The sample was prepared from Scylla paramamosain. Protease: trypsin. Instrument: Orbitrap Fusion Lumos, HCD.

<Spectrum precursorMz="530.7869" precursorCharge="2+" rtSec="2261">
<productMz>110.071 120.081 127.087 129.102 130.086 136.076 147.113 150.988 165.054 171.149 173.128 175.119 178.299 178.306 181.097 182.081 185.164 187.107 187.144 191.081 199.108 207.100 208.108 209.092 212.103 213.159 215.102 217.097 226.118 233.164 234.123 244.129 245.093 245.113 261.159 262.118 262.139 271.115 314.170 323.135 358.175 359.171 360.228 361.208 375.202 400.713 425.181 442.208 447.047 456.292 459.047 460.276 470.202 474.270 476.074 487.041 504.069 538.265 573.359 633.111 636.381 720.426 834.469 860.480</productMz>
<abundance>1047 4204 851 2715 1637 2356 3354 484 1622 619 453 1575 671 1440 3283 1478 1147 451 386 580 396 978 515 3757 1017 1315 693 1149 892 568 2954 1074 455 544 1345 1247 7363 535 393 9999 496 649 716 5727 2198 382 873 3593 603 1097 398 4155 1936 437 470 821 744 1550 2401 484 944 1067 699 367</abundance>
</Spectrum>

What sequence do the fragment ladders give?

Precursor (2+) at m/z 530.7869: neutral mass 1059.559 Da.

The y ions, taken from the C-terminus, build up from water plus a proton (19.018):
y1 147.113: +128.095 = K
y2 262.139: +115.026 = D
y3 361.208: +99.069 = V
y4 460.276: +99.068 = V
y5 573.359: +113.083 = L/I
y6 720.426: +147.067 = F
y7 834.469: +114.043 = N
MH+ minus the last y ion: 226.10 = possibly E + P

From these steps alone: <226.10>NFLVVDK. Any L could be I.

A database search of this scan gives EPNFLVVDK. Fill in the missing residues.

- EP: calculated 226.095, observed 226.10
Peptide mass: 1059.560 Da (calculated).

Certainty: almost certain
Annotated peaks: b3-H2O 323.14, y2 262.14, y3 361.21, imm(F) 120.08, y4 460.28, b2-H2O 209.09, y1 147.11, int NF-CO 234.12, y1-H2O 129.10, y5 573.36, int NFL 375.20, b4-H2O 470.20, y1-NH3 130.09, int FL 261.16, int LV 213.16, int NF 262.12, int LV-CO 185.16, y2-H2O 244.13, y6 720.43, int PN 212.10, int FLV 360.23, y7 834.47, int VD 215.10, int PNF 359.17, int FL-CO 233.16, y2-NH3 245.11, int VD-CO 187.11, int NFLV 474.27, a2 199.11, int VVD 314.17